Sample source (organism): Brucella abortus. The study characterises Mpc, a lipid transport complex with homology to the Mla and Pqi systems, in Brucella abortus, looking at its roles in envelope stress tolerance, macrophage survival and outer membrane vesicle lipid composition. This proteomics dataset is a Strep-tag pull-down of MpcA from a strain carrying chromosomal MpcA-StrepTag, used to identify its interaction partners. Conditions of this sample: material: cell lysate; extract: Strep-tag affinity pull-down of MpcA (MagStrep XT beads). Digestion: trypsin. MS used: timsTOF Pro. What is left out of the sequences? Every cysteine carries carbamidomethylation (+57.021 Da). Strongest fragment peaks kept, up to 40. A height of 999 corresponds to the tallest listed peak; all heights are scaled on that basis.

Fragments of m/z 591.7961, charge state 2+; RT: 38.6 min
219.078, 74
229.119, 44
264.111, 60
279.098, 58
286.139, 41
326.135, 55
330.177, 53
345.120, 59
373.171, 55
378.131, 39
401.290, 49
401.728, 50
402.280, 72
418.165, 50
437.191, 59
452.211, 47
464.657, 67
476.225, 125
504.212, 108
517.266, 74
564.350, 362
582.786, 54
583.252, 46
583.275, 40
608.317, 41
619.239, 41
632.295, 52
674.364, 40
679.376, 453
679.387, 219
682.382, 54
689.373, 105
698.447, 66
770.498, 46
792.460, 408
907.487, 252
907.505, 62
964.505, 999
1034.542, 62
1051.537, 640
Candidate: MSGDIDYLLR
Certainty: 99%
Formula: C51H83N13O17S
Monoisotopic mass: 1181.5751 Da
Precursor mass error: +2.2 ppm
Intensity explained: 71%
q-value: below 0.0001
Protein match: Transcriptional regulator, AsnC family (BruAb1_0880, Q57DN8)
Measured neutral mass: 1181.578 Da
Peak assignments: b2+ at 219.08 | internal DI at 229.12 | internal DY at 279.10 | internal GDI at 286.14 | internal SGDI at 373.17 | y3+ at 401.29 | b5+ at 504.21 | y9-H2O++ at 517.27 | y4+ at 564.35 | p-H2O++ at 582.79 | p-NH3++ at 583.28 | b6+ at 619.24 | y5+ at 679.38 | y6+ at 792.46 | y7+ at 907.49 | y8+ at 964.51 | y9+ at 1051.54